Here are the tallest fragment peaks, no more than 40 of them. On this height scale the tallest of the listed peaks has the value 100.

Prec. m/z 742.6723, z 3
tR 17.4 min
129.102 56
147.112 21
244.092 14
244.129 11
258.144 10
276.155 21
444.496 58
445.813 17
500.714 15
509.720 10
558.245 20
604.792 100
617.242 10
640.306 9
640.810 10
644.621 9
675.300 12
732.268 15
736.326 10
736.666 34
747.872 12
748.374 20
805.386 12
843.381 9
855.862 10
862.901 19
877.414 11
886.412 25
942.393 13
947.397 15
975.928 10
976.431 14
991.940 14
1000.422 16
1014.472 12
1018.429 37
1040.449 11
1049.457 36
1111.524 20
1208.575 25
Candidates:
- KDEEN(+0.98)DSKAPPHELTEEEK [99%]
Modified residues: deamidation on N5
Elemental formula: C92H144N24O40
Mass error: -0.9 ppm
Intensity explained: 79%
Backbone bonds with an ion: 13 of 18
Protein: Cytoplasmic dynein 1 intermediate chain 2 (DYNC1I2, Q13409)
Location: 195-213
Taxon: Homo sapiens
Residues the ladder does not order: S7-K8, L14-E17
Annotation:
129.102 56 [y1-H2O]
147.112 21 [y1]
244.092 14 [unknown]
244.129 11 [b2]
258.144 10 [y2-H2O]
276.155 21 [y2]
444.496 58 [unknown]
445.813 17 [unknown]
500.714 15 [b9-H2O^2+]
509.720 10 [b9^2+]
558.245 20 [b10^2+]
604.792 100 [y10^2+]
617.242 10 [b5]
640.306 9 [y11^2+]
640.810 10 [y11^2+ M+1]
644.621 9 [unknown]
675.300 12 [b12^2+]
732.268 15 [b6]
736.326 10 [unknown]
736.666 34 [parent-H2O^3+]
747.872 12 [y13^2+]
748.374 20 [y6]
805.386 12 [y14^2+]
843.381 9 [unknown]
855.862 10 [unknown]
862.901 19 [y15^2+]
877.414 11 [y7]
886.412 25 [unknown]
942.393 13 [unknown]
947.397 15 [b8]
975.928 10 [b17^2+]
976.431 14 [b17^2+ M+1]
991.940 14 [y17^2+]
1000.422 16 [b9-H2O]
1014.472 12 [y8]
1018.429 37 [b9]
1040.449 11 [b18^2+]
1049.457 36 [y18^2+]
1111.524 20 [y9]
1208.575 25 [y10]

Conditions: The origin of the sample is Homo sapiens. Experimental condition: clinical group: histologically normal; time: fetal; material: brain; extract: SDS-PAGE gel protein fractionation; method: gel fractionation, LTQ Orbitrap Velos; fraction: 10. The peptides result from digestion with trypsin. The method of fragmentation was HCD.